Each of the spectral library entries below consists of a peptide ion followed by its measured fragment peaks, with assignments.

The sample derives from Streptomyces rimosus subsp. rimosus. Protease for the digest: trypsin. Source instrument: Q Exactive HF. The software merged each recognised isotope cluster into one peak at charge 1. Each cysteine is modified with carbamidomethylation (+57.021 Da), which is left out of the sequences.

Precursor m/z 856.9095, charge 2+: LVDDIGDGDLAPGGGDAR
629.302 ... 999 [y7]
1157.523 ... 751 [y13]
985.472 ... 325 [y11]
443.215 ... 314 [b4]
246.157 ... 305 [y2]
813.424 ... 280 [y9]
700.339 ... 265 [y8]
185.165 ... 260 [a2]
213.160 ... 243 [b2]
1000.546 ... 172
344.146 ... 145 [internal DDI]
685.367 ... 145
1113.622 ... 143
1500.657 ... 116 [y16]
143.118 ... 110 [internal IG-28]
1100.497 ... 110 [y12]
929.507 ... 109
175.120 ... 94 [y1]
1085.528 ... 88
1270.602 ... 81 [y14]
528.308 ... 78 [a5]
171.113 ... 75 [internal IG]
1438.760 ... 71
328.188 ... 70 [b3]
191.087 ... 66
1385.638 ... 63 [y15]
129.103 ... 63
330.131 ... 62 [internal VDD]
457.231 ... 59
1245.657 ... 57
258.146 ... 54
318.095 ... 51
928.446 ... 51 [y10]
1543.788 ... 49
612.278 ... 48 [y7-17]
1139.511 ... 47 [y13-18]
556.297 ... 47 [b5]
772.404 ... 47
276.156 ... 45
473.284 ... 43
201.123 ... 42 [internal DI-28]
601.311 ... 39
147.112 ... 39
828.462 ... 38
350.147 ... 37
532.252 ... 34 [y6]
1226.713 ... 33
229.118 ... 33 [internal DI]
1101.516 ... 32
900.399 ... 31 [b9]
120.081 ... 29
217.082 ... 29
401.167 ... 29 [internal DDIG]
316.152 ... 28
231.062 ... 28 [internal DD]
219.113 ... 25
458.189 ... 24
904.924 ... 23
286.140 ... 22 [internal DIG]
298.142 ... 21
281.223 ... 21
544.266 ... 21
1028.511 ... 21
136.075 ... 21
Est. probability: 0.99

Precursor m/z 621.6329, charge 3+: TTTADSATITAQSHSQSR
1001.479 ... 999 [y9]
900.430 ... 467 [y8]
1215.614 ... 418 [y11]
1114.564 ... 375 [y10]
130.087 ... 346
701.333 ... 315 [y6]
829.392 ... 313 [y7]
175.108 ... 300 [a2]
203.103 ... 214 [b2]
272.172 ... 190
185.092 ... 189 [b2-18]
614.305 ... 176 [y5]
477.243 ... 159 [y4]
755.397 ... 152
286.140 ... 146 [b3-18]
1488.713 ... 145 [y14]
157.098 ... 124
145.097 ... 123 [internal TA-28]
173.092 ... 120 [internal TA]
229.119 ... 111
201.124 ... 108
357.142 ... 102
175.120 ... 92 [y1]
375.151 ... 92 [internal TADS]
1286.661 ... 88 [y12]
1013.492 ... 82
687.340 ... 79 [y13^2]
1012.502 ... 79
813.382 ... 76
1559.764 ... 76
556.305 ... 73
830.899 ... 71 [y16^2]
409.231 ... 66
684.360 ... 64
288.120 ... 64 [internal TAD]
242.114 ... 63 [internal SAT-18]
159.077 ... 63 [internal SA]
984.462 ... 61 [y9-17]
687.850 ... 60
129.102 ... 59
191.091 ... 57
428.178 ... 57
884.449 ... 55
576.276 ... 55
1197.604 ... 55 [y11-18]
268.130 ... 54
511.215 ... 53
136.075 ... 49
187.144 ... 49 [internal TI-28]
215.139 ... 44 [internal TI]
529.230 ... 44
260.125 ... 43 [internal SAT]
883.456 ... 43
246.156 ... 42
256.093 ... 42 [internal ADS-18]
735.856 ... 41 [y14-18^2]
1003.496 ... 40
1541.756 ... 40
390.211 ... 40 [y3]
274.104 ... 39 [internal ADS]
270.110 ... 38 [internal TAD-18]
203.067 ... 35 [internal DS]
812.375 ... 35 [y7-17]
548.268 ... 35
Est. probability: 0.99